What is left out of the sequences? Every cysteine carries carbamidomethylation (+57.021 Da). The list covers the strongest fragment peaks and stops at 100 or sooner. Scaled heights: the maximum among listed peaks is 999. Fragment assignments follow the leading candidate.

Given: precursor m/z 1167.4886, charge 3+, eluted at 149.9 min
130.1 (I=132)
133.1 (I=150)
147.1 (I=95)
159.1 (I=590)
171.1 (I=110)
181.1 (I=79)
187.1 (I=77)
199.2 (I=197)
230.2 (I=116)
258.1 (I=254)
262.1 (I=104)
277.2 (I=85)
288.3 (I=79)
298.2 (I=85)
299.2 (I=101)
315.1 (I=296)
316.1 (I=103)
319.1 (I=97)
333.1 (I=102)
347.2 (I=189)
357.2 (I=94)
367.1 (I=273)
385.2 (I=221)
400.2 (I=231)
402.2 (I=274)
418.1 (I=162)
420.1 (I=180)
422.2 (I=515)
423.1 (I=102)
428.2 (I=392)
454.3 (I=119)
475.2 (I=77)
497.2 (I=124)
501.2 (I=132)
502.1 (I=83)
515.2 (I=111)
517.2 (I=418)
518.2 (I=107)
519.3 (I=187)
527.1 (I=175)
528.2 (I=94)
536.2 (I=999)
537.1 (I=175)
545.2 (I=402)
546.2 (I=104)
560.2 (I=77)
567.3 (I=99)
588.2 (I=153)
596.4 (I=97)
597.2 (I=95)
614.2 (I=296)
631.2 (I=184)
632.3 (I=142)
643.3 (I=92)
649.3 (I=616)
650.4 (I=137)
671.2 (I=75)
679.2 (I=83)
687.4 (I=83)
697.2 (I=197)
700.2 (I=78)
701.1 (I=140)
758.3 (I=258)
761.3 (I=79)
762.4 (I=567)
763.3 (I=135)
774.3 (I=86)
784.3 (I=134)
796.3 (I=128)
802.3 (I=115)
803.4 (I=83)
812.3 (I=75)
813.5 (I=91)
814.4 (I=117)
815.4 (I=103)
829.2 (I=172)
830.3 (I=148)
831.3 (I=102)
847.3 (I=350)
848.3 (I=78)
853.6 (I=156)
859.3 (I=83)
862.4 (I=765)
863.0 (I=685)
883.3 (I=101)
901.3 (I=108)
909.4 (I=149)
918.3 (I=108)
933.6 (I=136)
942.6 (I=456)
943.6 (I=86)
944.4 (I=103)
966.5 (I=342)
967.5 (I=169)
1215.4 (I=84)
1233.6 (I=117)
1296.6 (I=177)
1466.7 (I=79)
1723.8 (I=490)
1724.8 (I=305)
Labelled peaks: y1 (147.1); y2 (262.1); y3 (422.2); y4 (536.2); y5 (649.3); y6 (762.4); y7 (909.4); y8 (966.5); y11 (1296.6); y13 (1466.7); y15 (1723.8); y15²⁺ (862.4); y16²⁺ (942.6); b3 (333.1); b4 (420.1); b5 (517.2); b6 (631.2); b8 (847.3); b12 (1233.6); y1-NH3 (130.1); y15-H2O²⁺ (853.6); b3-H2O (315.1); b4-H2O (402.2); b6-NH3 (614.2); b7-H2O (700.2); b8-H2O (829.2); b12-H2O (1215.4); a1 (133.1); Imm-W (159.1); y3+i (423.1); y4+i (537.1); y5+i (650.4); y6+i (763.3); b8+i (848.3); y8+i (967.5); y15+i (1724.8)
Call: CGDSPNSEGETVPTWCPCGLSQDGFLLNCDK
Est. probability: 99%
Modified residues: only the fixed ones | Elemental formula: C144H218N40O54S4 | Error: +0.4 ppm | Share of listed intensity explained: 53% | Bonds covered: 18 of 30 | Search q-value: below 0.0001 | Neutral mass: 3499.444 Da

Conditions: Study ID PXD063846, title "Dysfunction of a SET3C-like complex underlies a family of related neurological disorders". The sample material stems from Mus musculus. Proteins were subjected to digestion with trypsin. Fragmentation technique: HCD. Low-resolution MS/MS; allow 0.5 m/z on fragment masses.